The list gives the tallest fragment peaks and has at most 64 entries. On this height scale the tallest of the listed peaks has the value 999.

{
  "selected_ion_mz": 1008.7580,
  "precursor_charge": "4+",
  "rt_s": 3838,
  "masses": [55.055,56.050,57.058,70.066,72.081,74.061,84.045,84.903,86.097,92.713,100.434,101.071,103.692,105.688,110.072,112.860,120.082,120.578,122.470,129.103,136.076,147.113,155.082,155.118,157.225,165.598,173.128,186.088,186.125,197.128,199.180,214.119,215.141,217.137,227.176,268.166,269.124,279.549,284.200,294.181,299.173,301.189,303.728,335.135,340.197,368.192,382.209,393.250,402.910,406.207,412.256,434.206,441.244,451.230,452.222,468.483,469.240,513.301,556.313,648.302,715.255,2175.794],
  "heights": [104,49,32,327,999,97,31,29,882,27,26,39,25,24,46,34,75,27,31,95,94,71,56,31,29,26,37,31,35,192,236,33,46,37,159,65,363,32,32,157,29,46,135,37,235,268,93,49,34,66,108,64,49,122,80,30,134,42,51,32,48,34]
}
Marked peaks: 147.113 -> y1 +K | 74.061 -> y1++ | 294.181 -> y2 +F | 393.250 -> y3 +V | 197.128 -> y3++ | 556.313 -> y4 +Y | 227.176 -> b2 +LI | 284.200 -> b3 +G | 412.256 -> b4 +Q | 513.301 -> b5 +T | 129.103 -> y1-H2O | 199.180 -> a2 | 155.082 -> internal-PG | 186.088 -> internal-GQ | 186.125 -> internal-NV-CO | 214.119 -> internal-NV | 215.141 -> internal-TL | 269.124 -> internal-PGN | 299.173 -> internal-IGQ | 368.192 -> internal-VPGN | 469.240 -> internal-PGNVT | 70.066 -> Imm-P | 72.081 -> Imm-V | 84.045 -> Imm-E-H2O | 86.097 -> Imm-L/I | 101.071 -> Imm-Q | 110.072 -> Imm-H | 120.082 -> Imm-F | 136.076 -> Imm-Y
Best match: LIGQTTLM[Oxidation]GGALTVPGNVTPFTEANIHQDPEAADYVFK
Match confidence: 60%
Other possibilities: something unlisted, probability 40%
Measured neutral mass: 4031.003 Da

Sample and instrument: The biological source of the sample is Fructobacillus tropaeoli. Sample details: strain: CRL 2034; material: cell-free extract; medium: MRSf; time: 24 h growth; extract: size-exclusion chromatography selenium peak fraction, trypsin digest. Proteins were cut into peptides with trypsin. Which instrument and fragmentation? Q Exactive HF and HCD.